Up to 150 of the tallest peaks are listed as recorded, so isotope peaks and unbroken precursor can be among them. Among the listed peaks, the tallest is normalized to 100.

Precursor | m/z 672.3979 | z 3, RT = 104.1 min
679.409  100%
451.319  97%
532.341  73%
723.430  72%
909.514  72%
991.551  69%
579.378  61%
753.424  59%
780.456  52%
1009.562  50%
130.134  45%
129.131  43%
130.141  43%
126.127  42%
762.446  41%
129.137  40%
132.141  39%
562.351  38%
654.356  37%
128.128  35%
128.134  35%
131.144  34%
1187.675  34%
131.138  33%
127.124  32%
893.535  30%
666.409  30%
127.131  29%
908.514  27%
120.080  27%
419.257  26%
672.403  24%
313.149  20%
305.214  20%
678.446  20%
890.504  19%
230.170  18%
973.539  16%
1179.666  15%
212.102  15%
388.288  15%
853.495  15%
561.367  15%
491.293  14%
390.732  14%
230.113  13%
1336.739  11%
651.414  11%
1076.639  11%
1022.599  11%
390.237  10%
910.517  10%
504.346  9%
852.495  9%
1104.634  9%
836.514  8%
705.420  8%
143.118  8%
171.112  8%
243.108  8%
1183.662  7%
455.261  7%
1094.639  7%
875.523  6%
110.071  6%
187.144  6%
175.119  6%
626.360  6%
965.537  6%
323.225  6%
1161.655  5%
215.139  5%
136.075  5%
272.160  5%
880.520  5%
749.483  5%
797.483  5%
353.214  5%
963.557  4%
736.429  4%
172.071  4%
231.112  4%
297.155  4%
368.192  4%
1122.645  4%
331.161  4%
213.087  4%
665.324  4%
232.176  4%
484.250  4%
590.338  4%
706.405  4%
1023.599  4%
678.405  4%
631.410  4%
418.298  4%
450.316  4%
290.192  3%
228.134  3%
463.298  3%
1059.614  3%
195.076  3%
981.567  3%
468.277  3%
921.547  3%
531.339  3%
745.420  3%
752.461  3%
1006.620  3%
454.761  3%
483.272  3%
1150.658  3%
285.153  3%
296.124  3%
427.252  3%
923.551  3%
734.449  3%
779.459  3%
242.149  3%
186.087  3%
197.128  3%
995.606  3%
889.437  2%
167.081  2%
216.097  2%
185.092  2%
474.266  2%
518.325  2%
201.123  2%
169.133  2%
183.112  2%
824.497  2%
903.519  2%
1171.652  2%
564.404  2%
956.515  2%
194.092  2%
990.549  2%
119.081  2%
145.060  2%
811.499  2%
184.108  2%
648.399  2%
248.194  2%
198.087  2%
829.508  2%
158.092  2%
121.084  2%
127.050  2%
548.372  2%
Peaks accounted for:
mz,ion
120.080,imm(F)
121.084,imm(F) 13C
126.127,reporter ion
127.050,int GS-H2O
127.124,reporter ion
127.131,reporter ion
128.128,reporter ion
128.134,reporter ion
129.131,reporter ion
129.137,reporter ion
130.134,reporter ion
130.141,reporter ion
131.138,reporter ion
131.144,reporter ion
132.141,reporter ion
143.118,int LG-CO
145.060,int GS
171.112,int LG
187.144,int TL-CO
197.128,int TL-H2O
198.087,int SQ-H2O
212.102,int TQ-H2O
215.139,int TL
216.097,int SQ
228.134,int GLG
230.113,int TQ
272.160,int TLG
290.192,y2²⁺
305.214,whole tag
313.149,int TQT-H2O
331.161,int TQT
353.214,y4-H2O²⁺
419.257,b1
451.319,y1
504.346,a2
532.341,b2
561.367,y2-H2O
562.351,y2-NH3
579.378,y2
648.399,y3-H2O
651.414,a3
666.409,y3
679.409,b3
705.420,y4-H2O
706.405,y4-NH3
723.430,y4
752.461,a4
762.446,b4-H2O
780.456,b4
836.514,y5
875.523,y6-H2O
880.520,a5
890.504,b5-H2O
893.535,y6
908.514,b5
981.567,a6
991.551,b6-H2O
1006.620,y7
1009.562,b6
1104.634,b7-H2O
1122.645,b7
1161.655,b8-H2O
1179.666,b8
Sequence: (tmtpro)-NLFTQTLGLGSQK(tmtpro) (confidence 99%)
Modified residues: a TMTpro tag on the N-terminus and a TMTpro tag on K13
Calculated mass: 2014.1708 Da
Share of listed intensity explained: 70%
Bond coverage: 12 of 12
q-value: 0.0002
From protein: NAD-dependent protein deacetylase sirtuin-2 (Sirt2, Q8VDQ8)
Location: 43-55
Taxon: Mus musculus
Observed mass: 2014.172 Da

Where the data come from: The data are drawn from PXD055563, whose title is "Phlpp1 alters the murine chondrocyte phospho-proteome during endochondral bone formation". The sample is from Mus musculus. Sample details: material: chondrocytes; extract: total protein (unenriched); fraction: 01. The digest was prepared with trypsin. Instrument used: Orbitrap Fusion Lumos.